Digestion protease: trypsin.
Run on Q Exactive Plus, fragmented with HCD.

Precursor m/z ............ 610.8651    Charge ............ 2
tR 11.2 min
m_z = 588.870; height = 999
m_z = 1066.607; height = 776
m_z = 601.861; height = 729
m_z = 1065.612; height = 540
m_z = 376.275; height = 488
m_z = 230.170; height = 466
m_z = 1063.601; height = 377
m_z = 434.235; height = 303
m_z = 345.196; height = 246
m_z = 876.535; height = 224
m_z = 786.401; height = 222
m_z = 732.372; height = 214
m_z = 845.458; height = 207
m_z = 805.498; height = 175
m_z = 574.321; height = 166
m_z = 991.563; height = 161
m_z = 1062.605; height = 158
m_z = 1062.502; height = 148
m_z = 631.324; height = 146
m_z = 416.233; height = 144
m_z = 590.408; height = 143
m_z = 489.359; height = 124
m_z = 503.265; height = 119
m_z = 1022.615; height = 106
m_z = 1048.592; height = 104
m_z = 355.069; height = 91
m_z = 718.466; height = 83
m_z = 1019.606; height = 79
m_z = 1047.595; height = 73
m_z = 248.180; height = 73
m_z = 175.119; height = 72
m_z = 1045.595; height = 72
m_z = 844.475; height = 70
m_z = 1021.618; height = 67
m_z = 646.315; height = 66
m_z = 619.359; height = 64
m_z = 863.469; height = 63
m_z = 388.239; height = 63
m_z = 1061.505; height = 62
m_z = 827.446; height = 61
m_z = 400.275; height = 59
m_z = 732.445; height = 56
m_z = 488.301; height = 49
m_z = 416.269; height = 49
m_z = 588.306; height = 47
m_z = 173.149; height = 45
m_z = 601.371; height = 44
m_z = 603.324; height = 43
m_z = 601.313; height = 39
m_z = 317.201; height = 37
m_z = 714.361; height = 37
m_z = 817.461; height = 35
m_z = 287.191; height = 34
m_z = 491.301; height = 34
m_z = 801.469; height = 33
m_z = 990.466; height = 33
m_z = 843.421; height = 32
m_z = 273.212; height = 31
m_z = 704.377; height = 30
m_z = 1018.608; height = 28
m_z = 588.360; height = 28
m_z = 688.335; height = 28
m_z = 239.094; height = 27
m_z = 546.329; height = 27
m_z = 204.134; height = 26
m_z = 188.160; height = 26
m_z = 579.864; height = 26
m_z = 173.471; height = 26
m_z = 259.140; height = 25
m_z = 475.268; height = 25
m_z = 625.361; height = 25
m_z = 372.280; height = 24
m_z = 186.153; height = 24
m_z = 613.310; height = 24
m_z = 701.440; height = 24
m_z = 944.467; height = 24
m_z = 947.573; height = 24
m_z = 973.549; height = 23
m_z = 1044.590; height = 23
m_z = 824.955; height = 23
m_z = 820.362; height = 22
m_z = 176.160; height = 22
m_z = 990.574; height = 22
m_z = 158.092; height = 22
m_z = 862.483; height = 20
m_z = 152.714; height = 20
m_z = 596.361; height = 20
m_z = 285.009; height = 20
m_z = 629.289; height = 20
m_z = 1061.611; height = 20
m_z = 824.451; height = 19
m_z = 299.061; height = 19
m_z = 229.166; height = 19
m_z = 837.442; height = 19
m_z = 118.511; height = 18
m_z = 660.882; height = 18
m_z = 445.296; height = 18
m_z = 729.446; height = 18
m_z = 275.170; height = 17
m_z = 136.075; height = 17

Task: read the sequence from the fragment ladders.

Precursor m/z 610.8651 at 2+ works out to 1219.716 Da neutral mass.

y ions read from the C-terminal end; the starting point is water plus a proton (19.018):
y1 376.275: +357.257 = K(+229.16)
y2 489.359: +113.084 = L/I
y3 590.408: +101.049 = T
y4 718.466: +128.058 = Q
y5 805.498: +87.032 = S
y6 876.535: +71.037 = A
Last y -> MH+ (whole peptide): 344.19 = D with the terminal +229.16

b ions: N-terminus first, starting mass one proton (1.007):
b1 345.196: +344.189 = D with the terminal +229.16
b2 416.233: +71.037 = A
b3 503.265: +87.032 = S
b4 631.324: +128.059 = Q
b5 732.372: +101.048 = T
b6 845.458: +113.086 = L/I
Remaining mass between the last b ion and MH+ - H2O: 357.25 = K(+229.16)

The peptide assignment is [TMT6plex]-DASQTIK[TMT6plex], for which the calculated mass is 1219.718 Da. Telling L from I takes more than these masses.

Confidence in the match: high, 99%
Ions assigned: 601.861 = precursor-H2O++ | 376.275 = y1 | 230.170 = whole tag | 345.196 = b1 | 876.535 = y6 | 732.372 = b5 | 845.458 = b6 | 805.498 = y5 | 631.324 = b4 | 416.233 = b2 | 590.408 = y3 | 489.359 = y2 | 503.265 = b3 | 718.466 = y4 | 388.239 = a2 | 827.446 = b6-H2O | 317.201 = a1 | 714.361 = b5-H2O | 817.461 = a6 | 704.377 = a5 | 475.268 = a3 | 613.310 = b4-H2O | 701.440 = y4-NH3